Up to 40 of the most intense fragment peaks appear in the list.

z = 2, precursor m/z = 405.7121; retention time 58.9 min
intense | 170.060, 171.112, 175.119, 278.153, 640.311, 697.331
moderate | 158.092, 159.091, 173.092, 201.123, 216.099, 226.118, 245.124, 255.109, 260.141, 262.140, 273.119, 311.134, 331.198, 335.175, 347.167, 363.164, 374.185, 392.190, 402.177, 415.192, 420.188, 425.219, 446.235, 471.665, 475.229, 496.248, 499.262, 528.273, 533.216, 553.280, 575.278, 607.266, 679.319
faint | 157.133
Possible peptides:
* LGSGAFMK [confident]
Modified residues: none
Monoisotopic mass: 809.4106 Da
Mass error: -1.1 ppm
Neutral mass: 809.410 Da
Residues whose order the peaks leave open: G4-A5, M7-K8
Annotated peaks: 278.153 (y2); 425.219 (y3); 553.280 (y5); 640.311 (y6); 697.331 (y7); 171.112 (b2); 260.141 (y2-H2O); 679.319 (y7-H2O); 216.099 (internal SGA); 273.119 (internal GSGA); 363.164 (internal SGAF)

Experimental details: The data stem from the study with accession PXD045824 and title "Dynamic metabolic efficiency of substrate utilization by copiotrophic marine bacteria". The study covers Alteromonas macleodii and Ruegeria pomeroyi DSS-3. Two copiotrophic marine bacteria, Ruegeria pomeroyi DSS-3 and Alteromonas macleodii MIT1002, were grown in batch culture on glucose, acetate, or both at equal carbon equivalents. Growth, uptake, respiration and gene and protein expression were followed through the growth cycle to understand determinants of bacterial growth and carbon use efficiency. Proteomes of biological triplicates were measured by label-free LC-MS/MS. Sample details: strain: DSS-3; material: cells; medium: acetate. Digestion of the proteins employed trypsin. For these measurements the instrument was Orbitrap Fusion.